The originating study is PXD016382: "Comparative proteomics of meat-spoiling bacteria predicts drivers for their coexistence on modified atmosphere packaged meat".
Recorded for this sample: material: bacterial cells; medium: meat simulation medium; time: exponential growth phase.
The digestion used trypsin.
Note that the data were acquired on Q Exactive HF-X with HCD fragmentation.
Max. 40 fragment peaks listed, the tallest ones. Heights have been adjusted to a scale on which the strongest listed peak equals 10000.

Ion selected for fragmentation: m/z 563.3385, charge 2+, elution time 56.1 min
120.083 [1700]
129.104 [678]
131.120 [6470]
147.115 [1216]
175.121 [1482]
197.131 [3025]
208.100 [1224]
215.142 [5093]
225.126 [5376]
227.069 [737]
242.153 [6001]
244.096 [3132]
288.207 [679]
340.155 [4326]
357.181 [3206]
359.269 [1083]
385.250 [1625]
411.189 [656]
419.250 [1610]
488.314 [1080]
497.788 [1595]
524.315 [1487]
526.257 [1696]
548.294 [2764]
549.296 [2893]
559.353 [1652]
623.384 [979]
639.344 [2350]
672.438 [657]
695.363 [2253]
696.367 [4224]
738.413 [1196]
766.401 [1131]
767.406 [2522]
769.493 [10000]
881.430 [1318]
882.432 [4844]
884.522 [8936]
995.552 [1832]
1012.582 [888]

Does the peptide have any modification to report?
None to report.

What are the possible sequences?
LQDPLAELVK 99%

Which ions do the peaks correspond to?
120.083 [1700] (n/a)
129.104 [678] (y(1)-H2O)
131.120 [6470] (n/a)
147.115 [1216] (y(1))
175.121 [1482] (n/a)
197.131 [3025] (n/a)
208.100 [1224] (n/a)
215.142 [5093] (n/a)
225.126 [5376] (b(2)-NH3)
227.069 [737] (n/a)
242.153 [6001] (b(2))
244.096 [3132] (int(QD))
288.207 [679] (n/a)
340.155 [4326] (b(3)-NH3)
357.181 [3206] (b(3))
359.269 [1083] (y(3))
385.250 [1625] (y(7)(2+))
411.189 [656] (n/a)
419.250 [1610] (n/a)
488.314 [1080] (y(4))
497.788 [1595] (y(9)-H2O(2+))
524.315 [1487] (int(PLAEL))
526.257 [1696] (n/a)
548.294 [2764] (n/a)
549.296 [2893] (n/a)
559.353 [1652] (y(5))
623.384 [979] (int(PLAELV))
639.344 [2350] (n/a)
672.438 [657] (y(6))
695.363 [2253] (n/a)
696.367 [4224] (n/a)
738.413 [1196] (n/a)
766.401 [1131] (n/a)
767.406 [2522] (b(7))
769.493 [10000] (y(7))
881.430 [1318] (n/a)
882.432 [4844] (n/a)
884.522 [8936] (y(8))
995.552 [1832] (y(9)-NH3)
1012.582 [888] (y(9))
Further peaks fit a co-eluting peptide: ELDAFEMLR/2 at m/z 562.29, with 175.121 (y(1)); 288.207 (y(2)); 419.250 (y(3)); 548.294 (y(4)); 695.363 (y(5)); 766.401 (y(6)); 881.430 (y(7))